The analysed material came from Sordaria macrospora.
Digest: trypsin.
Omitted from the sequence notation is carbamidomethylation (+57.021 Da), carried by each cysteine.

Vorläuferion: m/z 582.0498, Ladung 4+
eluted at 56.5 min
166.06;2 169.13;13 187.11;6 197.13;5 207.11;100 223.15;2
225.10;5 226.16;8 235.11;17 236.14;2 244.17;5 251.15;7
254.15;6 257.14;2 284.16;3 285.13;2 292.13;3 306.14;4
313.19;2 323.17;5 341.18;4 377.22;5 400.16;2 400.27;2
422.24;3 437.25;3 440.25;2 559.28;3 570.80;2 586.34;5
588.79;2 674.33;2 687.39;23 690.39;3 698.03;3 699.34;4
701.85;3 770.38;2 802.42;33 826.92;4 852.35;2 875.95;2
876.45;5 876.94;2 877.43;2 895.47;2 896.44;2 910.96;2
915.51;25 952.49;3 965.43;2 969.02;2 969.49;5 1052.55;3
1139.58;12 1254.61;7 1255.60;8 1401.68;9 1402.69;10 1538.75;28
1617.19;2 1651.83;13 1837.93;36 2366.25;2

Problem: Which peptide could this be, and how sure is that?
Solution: AYGPVSVIHFDSHLDTWRPK
Reliability: 0.99

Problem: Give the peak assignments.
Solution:
169.13	internal-PV-CO
187.11	internal-VS
197.13	internal-PV
207.11	a2
223.15	internal-IH-CO
225.10	internal-SH
226.16	y2-H2O
235.11	b2
244.17	y2
251.15	internal-IH
254.15	internal-GPV
257.14	internal-HF-CO
284.16	internal-PVS
285.13	internal-HF
292.13	b3
341.18	internal-GPVS
400.16	internal-HFD
400.27	y3
437.25	internal-SVIH
586.34	y4
687.39	y5
802.42	y6
875.95	y14²⁺
915.51	y7
1052.55	y8
1139.58	y9
1254.61	y10
1255.60	b12-H2O
1401.68	y11
1402.69	y11 13C
1538.75	y12
1651.83	y13
1837.93	y15